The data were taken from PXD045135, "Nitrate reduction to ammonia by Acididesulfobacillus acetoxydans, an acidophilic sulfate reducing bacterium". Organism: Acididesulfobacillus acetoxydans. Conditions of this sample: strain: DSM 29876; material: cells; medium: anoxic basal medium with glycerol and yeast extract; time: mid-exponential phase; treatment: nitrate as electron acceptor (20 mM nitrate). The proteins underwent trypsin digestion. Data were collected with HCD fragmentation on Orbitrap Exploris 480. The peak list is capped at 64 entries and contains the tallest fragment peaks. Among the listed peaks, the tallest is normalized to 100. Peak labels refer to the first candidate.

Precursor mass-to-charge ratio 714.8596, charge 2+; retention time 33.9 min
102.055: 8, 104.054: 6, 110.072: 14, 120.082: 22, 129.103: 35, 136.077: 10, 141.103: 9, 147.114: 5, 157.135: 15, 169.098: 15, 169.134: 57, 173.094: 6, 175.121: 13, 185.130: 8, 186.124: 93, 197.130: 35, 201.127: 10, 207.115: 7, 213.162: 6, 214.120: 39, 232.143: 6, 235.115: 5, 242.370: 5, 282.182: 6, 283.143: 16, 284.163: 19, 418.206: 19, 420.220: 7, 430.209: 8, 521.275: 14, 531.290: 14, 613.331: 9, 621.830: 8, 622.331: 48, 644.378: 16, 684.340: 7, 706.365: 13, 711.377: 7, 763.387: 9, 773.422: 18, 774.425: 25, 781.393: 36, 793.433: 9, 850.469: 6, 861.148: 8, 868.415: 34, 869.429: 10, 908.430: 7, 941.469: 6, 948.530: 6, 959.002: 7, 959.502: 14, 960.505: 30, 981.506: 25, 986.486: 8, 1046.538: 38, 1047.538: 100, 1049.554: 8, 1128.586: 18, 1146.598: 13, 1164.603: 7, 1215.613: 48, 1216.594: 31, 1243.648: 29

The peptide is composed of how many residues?
Peptide length = 12 residues.

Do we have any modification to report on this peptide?
Modifications to report: none.

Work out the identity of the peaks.
147.11: y1+ +K | 521.28: y4+ +TWS | 684.34: y5+ +Y | 781.39: y6+ +P | 868.42: y7+ +S | 981.51: y8+ +L | 1128.59: y9+ +F | 1215.61: y10+ +S | 214.12: b2+ +NV | 129.10: y1-H2O+ | 763.39: y6-H2O+ | 283.14: b3-H2O+ | 430.21: b4-H2O+ | 186.12: a2+ | 120.08: imm(F) | 136.08: imm(Y)

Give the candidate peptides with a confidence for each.
NVSFLSPYTWSK - highly likely, 90%
Probably mixed in: IAPVSWELLGEGR (2+, m/z 713.89): 175.12: y1+ | 185.13: b2+ | 232.14: y2+ | 282.18: b3+ | 418.21: y4+ | 531.29: y5+ | 644.38: y6+ | 773.42: y7+ | 959.50: y8+ | 1046.54: y9+